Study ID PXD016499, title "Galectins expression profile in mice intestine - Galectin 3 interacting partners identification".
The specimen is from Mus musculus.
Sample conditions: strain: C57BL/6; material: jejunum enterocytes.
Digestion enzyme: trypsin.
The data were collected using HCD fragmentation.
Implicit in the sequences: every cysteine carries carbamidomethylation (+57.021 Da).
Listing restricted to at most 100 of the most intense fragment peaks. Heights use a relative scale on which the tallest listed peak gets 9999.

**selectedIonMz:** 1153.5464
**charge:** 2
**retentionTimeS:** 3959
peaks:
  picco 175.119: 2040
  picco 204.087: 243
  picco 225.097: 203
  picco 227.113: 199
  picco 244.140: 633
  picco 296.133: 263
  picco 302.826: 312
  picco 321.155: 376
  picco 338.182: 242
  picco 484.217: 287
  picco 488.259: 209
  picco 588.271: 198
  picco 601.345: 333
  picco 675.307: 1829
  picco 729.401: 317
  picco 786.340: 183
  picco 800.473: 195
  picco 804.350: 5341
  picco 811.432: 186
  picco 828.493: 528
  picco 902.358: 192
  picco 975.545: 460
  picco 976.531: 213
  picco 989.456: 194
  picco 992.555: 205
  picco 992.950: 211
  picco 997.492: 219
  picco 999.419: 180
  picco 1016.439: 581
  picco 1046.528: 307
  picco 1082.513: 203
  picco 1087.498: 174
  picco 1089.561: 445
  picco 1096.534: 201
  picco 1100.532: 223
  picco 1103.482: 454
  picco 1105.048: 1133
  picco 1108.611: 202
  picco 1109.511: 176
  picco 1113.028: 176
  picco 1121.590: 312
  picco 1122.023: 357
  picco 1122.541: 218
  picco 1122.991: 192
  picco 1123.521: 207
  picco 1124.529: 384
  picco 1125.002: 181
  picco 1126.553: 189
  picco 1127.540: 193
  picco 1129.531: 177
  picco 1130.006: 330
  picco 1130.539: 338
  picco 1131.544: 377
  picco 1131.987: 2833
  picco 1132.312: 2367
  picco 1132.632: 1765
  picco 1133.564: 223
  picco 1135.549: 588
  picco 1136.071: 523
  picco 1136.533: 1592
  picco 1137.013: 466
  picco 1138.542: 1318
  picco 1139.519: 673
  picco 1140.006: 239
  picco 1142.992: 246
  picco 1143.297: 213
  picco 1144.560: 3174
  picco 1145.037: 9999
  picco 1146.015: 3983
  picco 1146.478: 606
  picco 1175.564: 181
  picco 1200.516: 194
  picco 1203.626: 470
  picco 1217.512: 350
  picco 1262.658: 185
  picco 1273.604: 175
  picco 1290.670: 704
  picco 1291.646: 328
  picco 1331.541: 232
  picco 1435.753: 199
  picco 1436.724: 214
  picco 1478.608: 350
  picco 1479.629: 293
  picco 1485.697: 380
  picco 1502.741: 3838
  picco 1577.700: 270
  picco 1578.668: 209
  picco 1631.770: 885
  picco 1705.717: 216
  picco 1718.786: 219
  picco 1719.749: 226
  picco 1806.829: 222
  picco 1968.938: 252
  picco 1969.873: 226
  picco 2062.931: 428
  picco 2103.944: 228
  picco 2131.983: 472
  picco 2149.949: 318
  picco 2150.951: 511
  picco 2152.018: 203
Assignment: RSPFLQVFNNSPDESSYYR
Est. probability: 99%
Other contenders: n/a
PTMs: none; Elemental formula: C103H148N28O33; Calculated mass: 2305.0764 Da; Matched intensity: 56%; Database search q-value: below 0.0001; Neutral mass: 2305.078 Da; Order not fixed by the main ion series: P3-F4, P12-D13, S16-Y17
Fragment ions: [(175.12, "y(1)+"), (338.18, "y(2)+"), (588.27, "y(4)+"), (675.31, "y(5)+"), (804.35, "y(6)+"), (1016.44, "y(8)+"), (1103.48, "y(9)+"), (1217.51, "y(10)+"), (1331.54, "y(11)+"), (1478.61, "y(12)+"), (1577.70, "y(13)+"), (1705.72, "y(14)+"), (2062.93, "y(17)+"), (2149.95, "y(18)+"), (244.14, "b(2)+"), (488.26, "b(4)+"), (601.35, "b(5)+"), (729.40, "b(6)+"), (975.55, "b(8)+"), (1203.63, "b(10)+"), (1290.67, "b(11)+"), (1502.74, "b(13)+"), (1631.77, "b(14)+"), (1718.79, "b(15)+"), (1968.94, "b(17)+"), (2131.98, "b(18)+"), (321.16, "y(2)-NH3+"), (484.22, "y(3)-NH3+"), (786.34, "y(6)-H2O+"), (902.36, "y(7)-NH3+"), (999.42, "y(8)-NH3+"), (227.11, "b(2)-NH3+"), (811.43, "b(7)-NH3+"), (1485.70, "b(13)-NH3+"), (1262.66, "a(11)+"), (1144.56, "parent-H2O++"), (1145.04, "parent-NH3++"), (2150.95, "y(18)+ isotope")]